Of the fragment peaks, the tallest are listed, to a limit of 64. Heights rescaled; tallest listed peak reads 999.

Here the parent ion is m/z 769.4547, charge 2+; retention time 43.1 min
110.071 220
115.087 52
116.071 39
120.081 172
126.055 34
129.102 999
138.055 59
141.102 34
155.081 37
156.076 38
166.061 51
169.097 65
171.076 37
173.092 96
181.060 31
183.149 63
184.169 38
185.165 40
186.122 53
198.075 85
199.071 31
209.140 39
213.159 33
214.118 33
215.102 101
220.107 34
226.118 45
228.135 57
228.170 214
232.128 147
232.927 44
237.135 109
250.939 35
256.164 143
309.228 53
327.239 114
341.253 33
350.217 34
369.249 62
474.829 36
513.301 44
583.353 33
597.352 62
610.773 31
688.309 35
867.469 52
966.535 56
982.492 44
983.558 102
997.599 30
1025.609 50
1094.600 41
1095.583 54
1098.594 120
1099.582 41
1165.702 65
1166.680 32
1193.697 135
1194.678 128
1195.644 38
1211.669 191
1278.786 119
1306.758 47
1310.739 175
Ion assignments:
mz,ion
232.128,y2 +NV
513.301,y5 +PAI
983.558,y10
1098.594,y11 +D
1211.669,y12 +L
1310.739,y13 +V
228.170,b2 +VK
327.239,b3 +V
1025.609,b10
1193.697,b12 +PA
597.352,b12++
214.118,y2-H2O
215.102,y2-NH3
966.535,y10-NH3
309.228,b3-H2O
1165.702,a12
341.253,int KVL
Suggested sequence: VKVLDAVRGSPAINV, probability 0.99
Formula: C68H120N20O20
Calculated monoisotopic mass: 1536.8988 Da
Error: -2.6 ppm
Bond coverage: 7 of 14
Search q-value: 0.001
Source protein: Transthyretin (TTR, P02766)
Observed mass: 1536.895 Da

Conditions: Source organism: Homo sapiens. Urine diluted with urea/NH4OH/SDS, 20 kDa ultrafiltration, PD-10 desalting, lyophilised, reconstituted in water; CE-MS/MS on Orbitrap Velos, positive mode, HCD top 20. Sample details: material: urine; method: CE-MS/MS, Orbitrap Velos, positive mode, HCD. Digestion enzyme: none used.